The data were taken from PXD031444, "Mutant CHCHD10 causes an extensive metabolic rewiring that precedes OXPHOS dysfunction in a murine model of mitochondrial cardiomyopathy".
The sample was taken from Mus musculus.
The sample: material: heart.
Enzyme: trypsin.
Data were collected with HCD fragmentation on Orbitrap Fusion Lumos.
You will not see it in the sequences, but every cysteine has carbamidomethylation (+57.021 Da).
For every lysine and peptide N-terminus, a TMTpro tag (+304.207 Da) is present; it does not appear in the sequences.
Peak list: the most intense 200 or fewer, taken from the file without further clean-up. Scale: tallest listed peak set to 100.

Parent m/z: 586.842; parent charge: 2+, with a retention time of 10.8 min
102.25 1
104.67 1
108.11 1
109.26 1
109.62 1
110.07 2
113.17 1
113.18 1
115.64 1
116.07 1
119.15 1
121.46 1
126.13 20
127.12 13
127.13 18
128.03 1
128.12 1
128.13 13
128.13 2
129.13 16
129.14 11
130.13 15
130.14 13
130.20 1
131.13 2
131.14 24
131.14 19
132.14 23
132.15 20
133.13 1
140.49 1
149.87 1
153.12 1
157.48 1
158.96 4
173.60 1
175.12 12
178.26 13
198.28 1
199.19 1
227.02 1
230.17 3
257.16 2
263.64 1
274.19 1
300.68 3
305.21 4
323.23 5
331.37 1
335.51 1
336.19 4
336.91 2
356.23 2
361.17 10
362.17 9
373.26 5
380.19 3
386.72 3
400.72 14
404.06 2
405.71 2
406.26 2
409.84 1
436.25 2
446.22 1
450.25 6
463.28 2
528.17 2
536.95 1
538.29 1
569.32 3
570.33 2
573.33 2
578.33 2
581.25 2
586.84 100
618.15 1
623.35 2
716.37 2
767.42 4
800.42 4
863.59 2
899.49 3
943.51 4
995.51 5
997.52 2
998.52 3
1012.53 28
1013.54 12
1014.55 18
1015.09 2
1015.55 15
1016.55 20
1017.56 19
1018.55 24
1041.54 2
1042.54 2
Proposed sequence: TGHAEVVR - 0.99
PTMs: only the fixed ones
Calculated mass: 1171.6634 Da
Bonds covered: 7 of 7
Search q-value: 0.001
Source protein: Mitochondrial peptide methionine sulfoxide reductase (Msra, Q9D6Y7)
Protein positions: 111-118
Protein's organism: Mus musculus
Neutral mass: 1171.669 Da
Stretches of unproven order: none
Fragment assignments: 175.12 (y1) | 274.19 (y2) | 373.26 (y3) | 573.33 (y5) | 767.42 (y7) | 406.26 (b1) | 463.28 (b2) | 336.19 (b4(2+)) | 800.42 (b5) | 400.72 (b5(2+)) | 899.49 (b6) | 450.25 (b6(2+)) | 257.16 (y2-NH3) | 356.23 (y3-NH3) | 578.33 (p-NH3(2+)) | 586.84 (p(2+)) | 110.07 (H immonium) | 305.21 (intact tag) | 126.13 (reporter) | 127.12 (reporter) | 127.13 (reporter) | 128.12 (reporter) | 128.13 (reporter) | 128.13 (reporter) | 129.13 (reporter) | 129.14 (reporter) | 130.13 (reporter) | 130.14 (reporter) | 131.13 (reporter) | 131.14 (reporter) | 131.14 (reporter) | 132.14 (reporter) | 132.15 (reporter)